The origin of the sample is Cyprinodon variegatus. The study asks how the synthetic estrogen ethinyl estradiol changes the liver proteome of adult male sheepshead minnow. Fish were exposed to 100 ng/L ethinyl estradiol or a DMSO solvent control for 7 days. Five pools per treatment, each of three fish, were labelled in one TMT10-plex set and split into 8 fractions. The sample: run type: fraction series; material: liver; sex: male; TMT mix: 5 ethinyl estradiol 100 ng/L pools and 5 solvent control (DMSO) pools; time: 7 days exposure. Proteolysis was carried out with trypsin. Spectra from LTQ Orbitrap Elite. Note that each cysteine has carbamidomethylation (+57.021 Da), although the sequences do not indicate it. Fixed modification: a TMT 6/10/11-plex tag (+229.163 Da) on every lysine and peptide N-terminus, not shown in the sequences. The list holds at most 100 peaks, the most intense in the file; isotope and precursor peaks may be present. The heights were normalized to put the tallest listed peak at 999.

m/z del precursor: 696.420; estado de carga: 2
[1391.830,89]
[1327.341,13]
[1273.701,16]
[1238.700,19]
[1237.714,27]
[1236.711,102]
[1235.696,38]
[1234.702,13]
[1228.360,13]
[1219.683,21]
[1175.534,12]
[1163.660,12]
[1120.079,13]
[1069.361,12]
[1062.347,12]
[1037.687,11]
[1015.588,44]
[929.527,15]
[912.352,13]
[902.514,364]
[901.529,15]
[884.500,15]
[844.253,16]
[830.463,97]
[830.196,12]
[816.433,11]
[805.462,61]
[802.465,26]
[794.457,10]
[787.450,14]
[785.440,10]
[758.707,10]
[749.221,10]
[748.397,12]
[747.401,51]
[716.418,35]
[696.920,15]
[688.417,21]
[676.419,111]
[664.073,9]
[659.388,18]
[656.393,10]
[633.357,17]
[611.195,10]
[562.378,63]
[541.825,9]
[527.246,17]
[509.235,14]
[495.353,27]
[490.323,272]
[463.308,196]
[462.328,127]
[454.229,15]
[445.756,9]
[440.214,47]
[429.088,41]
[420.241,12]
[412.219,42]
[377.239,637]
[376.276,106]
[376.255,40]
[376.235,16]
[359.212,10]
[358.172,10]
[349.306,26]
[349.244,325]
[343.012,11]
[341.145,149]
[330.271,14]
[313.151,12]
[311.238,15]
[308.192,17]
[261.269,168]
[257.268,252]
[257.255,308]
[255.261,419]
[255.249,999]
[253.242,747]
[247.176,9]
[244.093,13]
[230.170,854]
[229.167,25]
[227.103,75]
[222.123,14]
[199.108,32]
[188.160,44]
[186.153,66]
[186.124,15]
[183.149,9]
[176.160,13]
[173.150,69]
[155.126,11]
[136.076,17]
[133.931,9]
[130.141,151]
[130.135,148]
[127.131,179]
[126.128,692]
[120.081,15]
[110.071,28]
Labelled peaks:
- 376.276: y1 +K
- 463.308: y2 +S
- 562.378: y3 +V
- 676.419: y4 +N
- 805.462: y5 +E
- 902.514: y6 +P
- 377.239: b1 +F
- 490.323: b2 +L
- 716.418: b4 +PE
- 830.463: b5 +N
- 929.527: b6 +V
- 659.388: y4-NH3
- 787.450: y5-H2O
- 884.500: y6-H2O
- 349.244: a1
- 462.328: a2
- 802.465: a5
- 901.529: a6
- 1391.830: precursor
- 341.145: int. PEN
- 440.214: int. PENV
- 454.229: int. LPEN
- 527.246: int. PENVS
- 120.081: F immonium
- 230.170: tag ion
- 126.128: reporter ion
- 127.131: reporter ion
- 130.135: reporter ion
- 130.141: reporter ion
Matches:
- FLPENVSK (prob. 0.99)
Modifications: only the fixed ones
Explained intensity: 53%
Cleavages seen: 7 of 7
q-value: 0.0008
Protein: aromatase (A0A3Q2D765)
Stretches of unproven order: none